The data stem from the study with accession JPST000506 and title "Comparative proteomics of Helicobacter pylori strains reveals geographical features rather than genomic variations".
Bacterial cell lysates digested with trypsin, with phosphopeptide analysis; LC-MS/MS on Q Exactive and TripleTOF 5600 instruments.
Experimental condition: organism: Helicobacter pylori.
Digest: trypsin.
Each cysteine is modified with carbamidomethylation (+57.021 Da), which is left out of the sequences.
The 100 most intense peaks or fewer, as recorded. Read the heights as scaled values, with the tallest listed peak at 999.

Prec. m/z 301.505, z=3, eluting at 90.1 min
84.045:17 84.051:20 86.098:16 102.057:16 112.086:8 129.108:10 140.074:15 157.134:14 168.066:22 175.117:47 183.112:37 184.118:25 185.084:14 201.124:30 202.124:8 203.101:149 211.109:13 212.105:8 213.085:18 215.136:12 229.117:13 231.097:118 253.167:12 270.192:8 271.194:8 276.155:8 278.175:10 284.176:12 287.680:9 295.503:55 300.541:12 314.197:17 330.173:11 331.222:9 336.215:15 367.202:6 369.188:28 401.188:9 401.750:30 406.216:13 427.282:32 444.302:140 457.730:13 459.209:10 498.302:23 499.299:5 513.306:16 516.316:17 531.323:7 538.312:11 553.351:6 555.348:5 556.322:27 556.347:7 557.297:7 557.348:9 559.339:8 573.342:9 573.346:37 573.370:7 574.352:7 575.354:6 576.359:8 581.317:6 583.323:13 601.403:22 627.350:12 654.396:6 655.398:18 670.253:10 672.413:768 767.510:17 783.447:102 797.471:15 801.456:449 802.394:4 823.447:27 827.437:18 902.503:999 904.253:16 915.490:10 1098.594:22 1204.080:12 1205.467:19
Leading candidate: TEVEIRR (confidence 0.99)
Formula: C37H67N13O13; Bond coverage: 6 of 6; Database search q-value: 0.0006; Protein match: Protein VdlD (vdlD, P0A0Q7); Position in protein: 144-150; Precursor neutral mass: 901.493 Da; Stretches of unproven order: none
Peak identities:
ion	m/z
E-18 immonium	84.05
R-17 immonium	112.09
y1	175.12
internal-EV-28	201.12
a2	203.10
internal-EV-18	211.11
b2-18	213.09
internal-EV	229.12
b2	231.10
internal-IR	270.19
y4-18^2	278.18
p-18^3	295.50
y2-17	314.20
y2	331.22
y3	444.30
b4	459.21
internal-VEIR	498.30
y4-17	556.32
y4	573.35
y4 iso1	574.35
y5	672.41
y6-18	783.45
y6	801.46
p	902.50